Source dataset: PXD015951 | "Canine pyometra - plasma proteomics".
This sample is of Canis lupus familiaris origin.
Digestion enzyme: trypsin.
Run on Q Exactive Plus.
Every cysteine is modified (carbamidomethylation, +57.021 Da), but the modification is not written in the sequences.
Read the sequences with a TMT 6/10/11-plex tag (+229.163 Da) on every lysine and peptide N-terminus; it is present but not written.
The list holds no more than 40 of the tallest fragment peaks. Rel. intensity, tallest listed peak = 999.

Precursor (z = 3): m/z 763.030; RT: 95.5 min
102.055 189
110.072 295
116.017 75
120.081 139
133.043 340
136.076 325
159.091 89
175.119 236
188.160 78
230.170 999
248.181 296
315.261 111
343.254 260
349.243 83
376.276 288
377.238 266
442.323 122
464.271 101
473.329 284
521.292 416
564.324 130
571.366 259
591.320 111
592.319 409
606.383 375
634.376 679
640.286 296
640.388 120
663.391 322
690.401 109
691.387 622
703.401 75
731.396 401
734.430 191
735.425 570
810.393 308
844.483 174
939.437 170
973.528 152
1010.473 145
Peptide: LVECLEGSCAEGLGMNYR 99%
PTMs: only the fixed ones | Elemental formula: C92[13C]4H156N25[15N]O32S3 | Calculated monoisotopic mass: 2286.0646 Da | Backbone bonds with an ion: 11 of 17 | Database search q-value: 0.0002 | From protein: Prothrombin (F2, A0A8C0SEK6) | Residues: 99-116 | Residues the ladder does not order: G7-C9, G12-L13, G14-Y17
Annotated peaks: Imm-E (102.055); Imm-C(cam) (133.043); Imm-Y (136.076); y1 (175.119); tag ion (230.170); a1 (315.261); b1 (343.254); b2 (442.323); b3 (571.366); y5 (640.286); a4 (703.401); b4 (731.396); y7 (810.393); b5 (844.483); y8 (939.437); b6 (973.528); y9 (1010.473)